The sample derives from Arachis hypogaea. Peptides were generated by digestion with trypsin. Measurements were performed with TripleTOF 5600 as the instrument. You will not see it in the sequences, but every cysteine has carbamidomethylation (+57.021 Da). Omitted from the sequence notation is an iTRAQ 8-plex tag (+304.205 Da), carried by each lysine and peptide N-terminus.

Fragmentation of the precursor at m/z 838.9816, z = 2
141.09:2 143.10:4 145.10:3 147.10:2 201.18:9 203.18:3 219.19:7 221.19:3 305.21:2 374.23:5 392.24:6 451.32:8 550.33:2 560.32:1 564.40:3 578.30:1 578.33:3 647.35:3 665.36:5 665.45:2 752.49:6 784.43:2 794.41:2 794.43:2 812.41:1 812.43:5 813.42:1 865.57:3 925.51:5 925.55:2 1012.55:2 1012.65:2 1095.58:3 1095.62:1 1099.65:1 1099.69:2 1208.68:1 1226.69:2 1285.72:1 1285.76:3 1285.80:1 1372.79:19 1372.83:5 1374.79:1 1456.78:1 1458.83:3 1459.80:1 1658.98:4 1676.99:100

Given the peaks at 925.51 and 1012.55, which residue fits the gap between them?
With a residue mass of 87.03, serine (S) matches the gap of 87.04.

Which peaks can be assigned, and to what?
| m/z | ion |
|---|---|
| 451.32 | y(1) |
| 564.40 | y(2) |
| 665.45 | y(3) |
| 752.49 | y(4) |
| 865.57 | y(5) |
| 1012.65 | y(6) |
| 1099.65 | y(7) |
| 550.33 | y(7)++ |
| 1285.76 | y(8) |
| 392.24 | b(1) |
| 578.33 | b(2) |
| 665.36 | b(3) |
| 812.43 | b(4) |
| 925.51 | b(5) |
| 1012.55 | b(6) |
| 1226.69 | b(8) |
| 560.32 | b(2)-H2O |
| 647.35 | b(3)-H2O |
| 794.41 | b(4)-H2O |
| 1095.58 | b(7)-H2O |
| 1208.68 | b(8)-H2O |
| 784.43 | a(4) |
| 1676.99 | p |

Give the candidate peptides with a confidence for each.
SWSFISTLK - firm

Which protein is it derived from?
Legume lectin domain-containing protein (Ahy_A09g041435, A0A445BCS5), residues 533 to 541; the same sequence is also encoded elsewhere (other genes: 3).

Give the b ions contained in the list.
b1, b2, b3, b4, b5, b6 and b8.

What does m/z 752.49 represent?
The ion y(4) accounts for m/z 752.49: the last 4 residues (STLK), charge 1+.